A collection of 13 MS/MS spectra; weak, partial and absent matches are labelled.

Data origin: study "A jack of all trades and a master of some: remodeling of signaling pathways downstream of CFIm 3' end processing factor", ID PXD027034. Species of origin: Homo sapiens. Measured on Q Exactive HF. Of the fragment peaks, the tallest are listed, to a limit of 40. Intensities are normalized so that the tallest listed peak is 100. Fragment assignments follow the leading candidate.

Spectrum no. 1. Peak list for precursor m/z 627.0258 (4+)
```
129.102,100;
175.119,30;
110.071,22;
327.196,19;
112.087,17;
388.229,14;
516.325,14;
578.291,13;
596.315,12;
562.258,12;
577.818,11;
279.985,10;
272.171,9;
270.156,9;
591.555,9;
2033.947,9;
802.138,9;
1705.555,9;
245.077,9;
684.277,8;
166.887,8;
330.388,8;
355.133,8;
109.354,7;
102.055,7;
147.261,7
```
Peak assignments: no assignments
Assignment: unknown

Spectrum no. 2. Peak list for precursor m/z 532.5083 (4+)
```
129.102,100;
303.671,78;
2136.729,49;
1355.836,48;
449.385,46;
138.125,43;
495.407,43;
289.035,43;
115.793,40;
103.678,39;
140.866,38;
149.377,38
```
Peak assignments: no assignments
Assignment: unknown

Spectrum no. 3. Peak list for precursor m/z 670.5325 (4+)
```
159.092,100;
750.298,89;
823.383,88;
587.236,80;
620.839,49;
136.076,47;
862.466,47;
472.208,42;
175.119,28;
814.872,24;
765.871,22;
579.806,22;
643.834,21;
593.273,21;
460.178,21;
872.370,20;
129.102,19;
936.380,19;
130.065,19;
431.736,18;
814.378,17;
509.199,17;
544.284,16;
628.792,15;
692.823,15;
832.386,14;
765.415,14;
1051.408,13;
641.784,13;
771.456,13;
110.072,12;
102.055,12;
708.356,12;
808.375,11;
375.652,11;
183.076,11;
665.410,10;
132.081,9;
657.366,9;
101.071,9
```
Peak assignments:
  101.071 Q immonium
  102.055 E immonium
  110.072 H immonium
  136.076 Y immonium
  159.092 W immonium
  175.119 y1
  375.652 y5++
  460.178 y6-NH3++
  472.208 y3
  544.284 b9-H3PO4++
  579.806 b10-H3PO4++
  587.236 y4
  593.273 b9++
  628.792 b10++
  643.834 b11-H3PO4++
  692.823 b11++
  708.356 b12-H3PO4++
  750.298 y5
  765.871 b13-H3PO4++
  823.383 b14-H3PO4++
  872.370 b14++
  936.380 y6
  1051.408 y7
Assignment: RS[+79.9663]SFRLQTEAQEDDWYDC[+57.0215]HR [35%] / RSS[+79.9663]FRLQTEAQEDDWYDC[+57.0215]HR [30%] / RSSFRLQT[+79.9663]EAQEDDWYDC[+57.0215]HR [30%]

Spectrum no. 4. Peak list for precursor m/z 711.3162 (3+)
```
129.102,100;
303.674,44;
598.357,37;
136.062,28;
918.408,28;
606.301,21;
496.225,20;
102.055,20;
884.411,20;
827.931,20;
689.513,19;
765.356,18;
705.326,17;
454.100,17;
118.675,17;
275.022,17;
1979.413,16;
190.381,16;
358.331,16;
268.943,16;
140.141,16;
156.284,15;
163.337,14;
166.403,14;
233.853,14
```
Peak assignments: no assignments
Assignment: no reliable match

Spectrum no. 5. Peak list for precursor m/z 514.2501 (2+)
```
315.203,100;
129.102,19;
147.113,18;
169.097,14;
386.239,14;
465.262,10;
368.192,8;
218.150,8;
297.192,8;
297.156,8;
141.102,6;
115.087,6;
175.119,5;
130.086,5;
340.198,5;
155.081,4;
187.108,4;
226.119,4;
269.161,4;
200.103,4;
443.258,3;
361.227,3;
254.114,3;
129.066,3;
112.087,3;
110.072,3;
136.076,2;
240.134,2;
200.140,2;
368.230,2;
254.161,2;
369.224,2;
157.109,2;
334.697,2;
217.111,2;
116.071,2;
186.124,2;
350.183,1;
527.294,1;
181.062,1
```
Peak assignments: no assignments
Assignment: no peptide assigned

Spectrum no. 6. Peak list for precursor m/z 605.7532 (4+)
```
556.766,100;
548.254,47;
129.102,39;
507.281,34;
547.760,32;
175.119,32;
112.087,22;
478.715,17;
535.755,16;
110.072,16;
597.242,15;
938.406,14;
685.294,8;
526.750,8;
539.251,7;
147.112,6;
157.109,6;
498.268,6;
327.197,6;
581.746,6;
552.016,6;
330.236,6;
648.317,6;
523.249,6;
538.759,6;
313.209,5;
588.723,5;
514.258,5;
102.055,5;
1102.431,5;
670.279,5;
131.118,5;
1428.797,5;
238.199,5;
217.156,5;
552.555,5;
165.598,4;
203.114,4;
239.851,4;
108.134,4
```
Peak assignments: no assignments
Assignment: unidentified

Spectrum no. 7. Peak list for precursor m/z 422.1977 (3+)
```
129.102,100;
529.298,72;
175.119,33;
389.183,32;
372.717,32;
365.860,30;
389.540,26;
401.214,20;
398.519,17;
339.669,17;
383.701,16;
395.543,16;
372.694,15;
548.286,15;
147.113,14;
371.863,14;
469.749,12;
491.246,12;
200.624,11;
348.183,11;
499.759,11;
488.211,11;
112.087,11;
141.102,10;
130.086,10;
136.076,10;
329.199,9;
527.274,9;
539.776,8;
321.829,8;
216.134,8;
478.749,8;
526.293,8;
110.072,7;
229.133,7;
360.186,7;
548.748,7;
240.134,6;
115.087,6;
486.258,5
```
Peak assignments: no assignments
Assignment: no peptide assigned

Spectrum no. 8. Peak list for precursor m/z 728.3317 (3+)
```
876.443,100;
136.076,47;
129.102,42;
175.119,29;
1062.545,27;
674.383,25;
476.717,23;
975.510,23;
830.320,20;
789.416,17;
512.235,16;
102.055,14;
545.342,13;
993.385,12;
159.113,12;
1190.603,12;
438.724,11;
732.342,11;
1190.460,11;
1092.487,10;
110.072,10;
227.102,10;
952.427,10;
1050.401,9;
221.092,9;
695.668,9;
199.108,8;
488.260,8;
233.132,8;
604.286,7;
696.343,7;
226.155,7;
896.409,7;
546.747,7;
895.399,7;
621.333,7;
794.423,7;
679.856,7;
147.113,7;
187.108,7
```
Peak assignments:
  102.055 E immonium
  136.076 Y immonium
  159.113 internal SV-CO
  175.119 y1
  187.108 internal SV
  221.092 internal YG
  438.724 y7++
  476.717 b9-H3PO4++
  488.260 y8++
  512.235 b10-H3PO4++
  545.342 y4
  604.286 b5-H3PO4
  674.383 y5
  695.668 precursor-H3PO4+++
  732.342 b7-H3PO4
  789.416 y6
  830.320 b7
  876.443 y7
  895.399 b8-H3PO4
  896.409 b8-H3PO4 M+1
  952.427 b9-H3PO4
  975.510 y8
  993.385 b8
  1050.401 b9
  1062.545 y9
  1190.460 b11-H2O
  1190.603 y11
Assignment: SQRYS[+79.9663]GAYGASVSDEELKR [65%] / S[+79.9663]QRYSGAYGASVSDEELKR [35%]

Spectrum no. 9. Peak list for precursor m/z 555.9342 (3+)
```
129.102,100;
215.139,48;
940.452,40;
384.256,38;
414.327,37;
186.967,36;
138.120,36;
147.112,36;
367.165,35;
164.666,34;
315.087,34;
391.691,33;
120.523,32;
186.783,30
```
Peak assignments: no assignments
Assignment: no reliable match

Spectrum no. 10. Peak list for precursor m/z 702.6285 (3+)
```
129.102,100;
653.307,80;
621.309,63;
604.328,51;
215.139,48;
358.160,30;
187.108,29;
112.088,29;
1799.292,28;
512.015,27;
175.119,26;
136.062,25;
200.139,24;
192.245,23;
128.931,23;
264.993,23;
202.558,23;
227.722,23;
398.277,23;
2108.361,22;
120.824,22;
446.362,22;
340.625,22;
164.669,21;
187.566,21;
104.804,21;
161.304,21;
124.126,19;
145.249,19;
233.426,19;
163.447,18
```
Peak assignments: no assignments
Assignment: no reliable match

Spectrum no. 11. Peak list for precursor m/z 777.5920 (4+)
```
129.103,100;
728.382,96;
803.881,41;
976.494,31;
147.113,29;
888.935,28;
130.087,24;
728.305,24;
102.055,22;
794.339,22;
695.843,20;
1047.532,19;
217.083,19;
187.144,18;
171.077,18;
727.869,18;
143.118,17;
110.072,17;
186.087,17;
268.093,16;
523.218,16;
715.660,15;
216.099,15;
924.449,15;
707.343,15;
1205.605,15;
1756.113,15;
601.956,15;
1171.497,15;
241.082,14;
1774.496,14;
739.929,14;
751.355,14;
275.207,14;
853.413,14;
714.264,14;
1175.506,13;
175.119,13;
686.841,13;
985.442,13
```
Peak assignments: no assignments
Assignment: no peptide assigned

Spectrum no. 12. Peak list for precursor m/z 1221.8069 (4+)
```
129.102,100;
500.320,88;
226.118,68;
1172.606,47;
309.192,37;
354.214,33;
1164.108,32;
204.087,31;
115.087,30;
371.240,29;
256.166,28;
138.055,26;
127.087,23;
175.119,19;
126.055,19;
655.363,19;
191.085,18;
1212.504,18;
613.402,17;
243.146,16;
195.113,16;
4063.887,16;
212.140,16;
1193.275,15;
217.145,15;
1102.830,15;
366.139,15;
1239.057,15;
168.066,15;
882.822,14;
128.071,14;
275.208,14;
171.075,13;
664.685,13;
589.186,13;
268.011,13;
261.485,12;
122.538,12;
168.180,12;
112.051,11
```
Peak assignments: no assignments
Assignment: no reliable match

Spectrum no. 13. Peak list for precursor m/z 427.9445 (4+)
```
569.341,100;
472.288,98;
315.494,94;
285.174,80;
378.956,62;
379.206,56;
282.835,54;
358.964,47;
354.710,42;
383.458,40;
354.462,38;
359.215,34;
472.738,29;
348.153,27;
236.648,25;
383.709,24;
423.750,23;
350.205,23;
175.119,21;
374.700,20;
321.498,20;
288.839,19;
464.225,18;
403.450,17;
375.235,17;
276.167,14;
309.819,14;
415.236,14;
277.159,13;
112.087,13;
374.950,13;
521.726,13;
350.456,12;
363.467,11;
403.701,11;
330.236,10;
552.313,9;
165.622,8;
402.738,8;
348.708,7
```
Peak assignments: no assignments
Assignment: no reliable match